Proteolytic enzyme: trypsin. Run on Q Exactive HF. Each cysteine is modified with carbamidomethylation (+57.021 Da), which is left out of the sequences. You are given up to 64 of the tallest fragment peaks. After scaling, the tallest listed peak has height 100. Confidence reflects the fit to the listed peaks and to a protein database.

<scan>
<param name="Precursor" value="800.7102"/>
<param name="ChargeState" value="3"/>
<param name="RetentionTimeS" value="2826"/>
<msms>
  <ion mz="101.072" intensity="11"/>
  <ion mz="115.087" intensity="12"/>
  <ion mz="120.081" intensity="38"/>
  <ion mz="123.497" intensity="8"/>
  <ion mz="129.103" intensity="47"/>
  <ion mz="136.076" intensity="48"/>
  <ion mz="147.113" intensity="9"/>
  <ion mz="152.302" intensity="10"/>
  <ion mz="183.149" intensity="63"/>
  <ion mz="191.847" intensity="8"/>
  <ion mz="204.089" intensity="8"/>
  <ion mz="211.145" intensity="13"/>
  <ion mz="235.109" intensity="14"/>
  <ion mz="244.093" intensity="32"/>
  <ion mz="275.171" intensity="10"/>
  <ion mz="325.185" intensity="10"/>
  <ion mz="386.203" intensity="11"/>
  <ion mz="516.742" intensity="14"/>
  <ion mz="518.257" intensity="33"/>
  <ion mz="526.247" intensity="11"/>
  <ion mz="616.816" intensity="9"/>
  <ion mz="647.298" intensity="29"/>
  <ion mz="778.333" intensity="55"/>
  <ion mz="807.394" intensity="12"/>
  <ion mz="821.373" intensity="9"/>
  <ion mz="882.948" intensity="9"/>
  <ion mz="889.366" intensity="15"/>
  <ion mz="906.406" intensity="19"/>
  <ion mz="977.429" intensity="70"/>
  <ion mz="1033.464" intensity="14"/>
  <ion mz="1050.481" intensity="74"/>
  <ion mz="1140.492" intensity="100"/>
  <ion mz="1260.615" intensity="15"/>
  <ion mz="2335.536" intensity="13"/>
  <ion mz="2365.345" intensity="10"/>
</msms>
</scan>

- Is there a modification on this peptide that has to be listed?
  None to report.

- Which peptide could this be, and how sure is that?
  SKQTTNFENPIYAQMENEQK
Assignment confidence: 99%

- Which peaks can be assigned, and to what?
  147.113: y1
275.171: y2
518.257: y4
647.298: y5
778.333: y6
906.406: y7
977.429: y8
1140.492: y9
807.394: b7
1050.481: b9
1260.615: b11
129.103: y1-H2O
386.203: y3-H2O
889.366: y7-NH3
1033.464: b9-NH3
516.742: b9-H2O(2+)
183.149: PI-CO internal
211.145: PI internal
235.109: YA internal
244.093: EN internal
325.185: NPI internal
101.072: immonium Q
120.081: immonium F
136.076: immonium Y

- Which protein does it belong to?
  Low-density lipoprotein receptor-related protein 2 (LRP2, P98164), residues 4587 to 4606.

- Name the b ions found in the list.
  b7, b9 and b11.

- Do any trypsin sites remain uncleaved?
  The peptide has 1, after K2.